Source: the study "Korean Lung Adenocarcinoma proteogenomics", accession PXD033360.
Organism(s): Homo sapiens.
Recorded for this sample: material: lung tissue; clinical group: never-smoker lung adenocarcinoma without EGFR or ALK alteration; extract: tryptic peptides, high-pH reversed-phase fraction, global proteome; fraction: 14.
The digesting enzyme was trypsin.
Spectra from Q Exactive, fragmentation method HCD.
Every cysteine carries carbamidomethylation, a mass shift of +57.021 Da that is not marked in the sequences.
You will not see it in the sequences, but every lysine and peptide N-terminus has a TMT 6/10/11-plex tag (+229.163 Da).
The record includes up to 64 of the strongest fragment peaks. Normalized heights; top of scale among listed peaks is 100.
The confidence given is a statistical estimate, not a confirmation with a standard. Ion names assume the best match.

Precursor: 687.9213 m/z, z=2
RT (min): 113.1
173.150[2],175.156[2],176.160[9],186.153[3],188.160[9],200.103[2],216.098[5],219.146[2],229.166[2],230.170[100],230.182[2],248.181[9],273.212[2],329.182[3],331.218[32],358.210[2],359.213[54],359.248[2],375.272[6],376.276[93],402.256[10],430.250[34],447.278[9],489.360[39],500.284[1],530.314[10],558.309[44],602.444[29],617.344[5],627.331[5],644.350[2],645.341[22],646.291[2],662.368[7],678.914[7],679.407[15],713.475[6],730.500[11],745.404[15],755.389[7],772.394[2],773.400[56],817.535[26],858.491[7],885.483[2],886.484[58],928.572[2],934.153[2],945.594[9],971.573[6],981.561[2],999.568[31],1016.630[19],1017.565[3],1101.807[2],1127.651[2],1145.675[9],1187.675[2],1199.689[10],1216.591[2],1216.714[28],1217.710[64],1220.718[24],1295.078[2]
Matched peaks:
376.276: y1
489.360: y2
602.444: y3
730.500: y4
817.535: y5
945.594: y6
1016.630: y7
359.213: b1
430.250: b2
558.309: b3
645.341: b4
773.400: b5
886.484: b6
999.568: b7
359.248: y1-17
713.475: y4-17
928.572: y6-17
627.331: b4-18
755.389: b5-18
981.561: b7-18
331.218: a1
402.256: a2
530.314: a3
617.344: a4
745.404: a5
858.491: a6
971.573: a7
678.914: prec-18^2+
679.407: prec-17^2+
200.103: internal-AQ
216.098: internal-QS
329.182: internal-SQL
230.170: whole tag
Candidate sequences:
* EAQSQLIK - near certain, 99%
Calculated monoisotopic mass: 1373.8284 Da; Precursor error: -0.3 ppm; Cleavages seen: 7 of 7; Source protein: DnaJ homolog subfamily C member 3 (DNAJC3, Q13217); Protein's organism: Homo sapiens